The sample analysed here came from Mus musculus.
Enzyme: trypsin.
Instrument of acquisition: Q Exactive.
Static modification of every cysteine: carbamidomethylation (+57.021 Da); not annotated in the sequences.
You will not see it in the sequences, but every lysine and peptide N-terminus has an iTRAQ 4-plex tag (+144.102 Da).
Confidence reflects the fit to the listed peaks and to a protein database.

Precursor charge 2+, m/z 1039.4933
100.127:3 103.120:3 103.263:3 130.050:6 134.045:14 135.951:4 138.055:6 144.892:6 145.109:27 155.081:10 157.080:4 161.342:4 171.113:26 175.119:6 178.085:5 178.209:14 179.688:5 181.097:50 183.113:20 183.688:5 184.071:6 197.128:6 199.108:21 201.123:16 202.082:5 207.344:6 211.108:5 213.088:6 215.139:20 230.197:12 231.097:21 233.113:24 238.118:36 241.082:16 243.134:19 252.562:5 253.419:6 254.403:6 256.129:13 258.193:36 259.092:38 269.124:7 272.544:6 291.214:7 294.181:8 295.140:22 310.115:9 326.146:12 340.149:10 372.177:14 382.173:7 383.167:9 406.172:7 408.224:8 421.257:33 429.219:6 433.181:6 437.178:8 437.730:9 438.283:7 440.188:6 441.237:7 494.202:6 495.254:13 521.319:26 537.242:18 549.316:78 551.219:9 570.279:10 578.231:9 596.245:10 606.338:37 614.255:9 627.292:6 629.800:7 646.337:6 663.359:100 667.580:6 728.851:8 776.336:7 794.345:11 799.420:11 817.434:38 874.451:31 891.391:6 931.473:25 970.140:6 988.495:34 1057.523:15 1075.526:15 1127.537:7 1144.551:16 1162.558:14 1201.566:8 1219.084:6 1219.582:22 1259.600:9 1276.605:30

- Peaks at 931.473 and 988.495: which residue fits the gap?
  Taking the difference yields 57.022, in agreement with glycine (G), residue mass 57.021.

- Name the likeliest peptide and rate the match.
  1. LYQGGPGGGGSSGGPTIEEVD [high, 99%]

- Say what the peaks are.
  - 134.045: y1
- 233.113: y2
- 258.193: b1
- 421.257: b2
- 549.316: b3
- 606.338: b4
- 663.359: b5
- 817.434: b7
- 874.451: b8
- 931.473: b9
- 988.495: b10
- 1075.526: b11
- 1162.558: b12
- 1219.582: b13
- 1276.605: b14
- 646.337: b5-17
- 799.420: b7-18
- 1057.523: b11-18
- 1144.551: b12-18
- 1201.566: b13-18
- 230.197: a1
- 521.319: a3
- 155.081: internal-GP
- 171.113: internal-PT-28
- 181.097: internal-PT-18
- 184.071: internal-GGS-18
- 197.128: internal-TI-18
- 199.108: internal-PT
- 202.082: internal-GGS
- 215.139: internal-TI
- 231.097: internal-EE-28
- 238.118: internal-GPT-18
- 241.082: internal-EE-18
- 243.134: internal-IE
- 256.129: internal-GPT
- 259.092: internal-EE
- 269.124: internal-GGPG
- 326.146: internal-PGGGG
- 372.177: internal-IEE
- 406.172: internal-YQGG
- 441.237: internal-PTIE
- 570.279: internal-PTIEE
- 145.109: whole tag